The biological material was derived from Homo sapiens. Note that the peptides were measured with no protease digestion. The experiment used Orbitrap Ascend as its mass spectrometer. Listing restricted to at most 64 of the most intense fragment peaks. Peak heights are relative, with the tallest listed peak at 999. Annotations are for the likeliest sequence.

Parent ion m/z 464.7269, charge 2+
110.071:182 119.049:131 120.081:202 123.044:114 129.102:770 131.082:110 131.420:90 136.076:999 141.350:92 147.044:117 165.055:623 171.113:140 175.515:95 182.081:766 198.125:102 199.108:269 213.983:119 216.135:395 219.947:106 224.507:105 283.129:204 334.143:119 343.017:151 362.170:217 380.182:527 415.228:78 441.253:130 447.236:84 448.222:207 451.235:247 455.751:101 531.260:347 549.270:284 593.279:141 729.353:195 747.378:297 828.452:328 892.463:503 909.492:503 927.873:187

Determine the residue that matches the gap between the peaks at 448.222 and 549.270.
The spacing comes out at 101.048. That corresponds to threonine (T), residue mass 101.048.

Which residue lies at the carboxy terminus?
Tyrosine, i.e. Y.

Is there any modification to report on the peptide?
Negative.

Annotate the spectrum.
{"136.076": "Imm-Y", "182.081": "y(1)", "198.125": "b(2)-H2O", "199.108": "b(2)-NH3", "216.135": "b(2)", "283.129": "y(2)", "334.143": "internal TMT", "362.170": "y(3)-H2O", "380.182": "y(3)", "448.222": "b(4)", "531.260": "b(5)-H2O", "549.270": "b(5)", "729.353": "b(7)-H2O", "747.378": "b(7)"}

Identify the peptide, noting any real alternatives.
SKTMTPTY
Match confidence: very strong
Not ruled out: none in contention

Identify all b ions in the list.
b2, b4, b5 and b7.

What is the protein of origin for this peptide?
Fermitin family homolog 2 (FERMT2, Q96AC1), residues 186 to 193.

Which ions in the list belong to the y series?
y1, y2 and y3.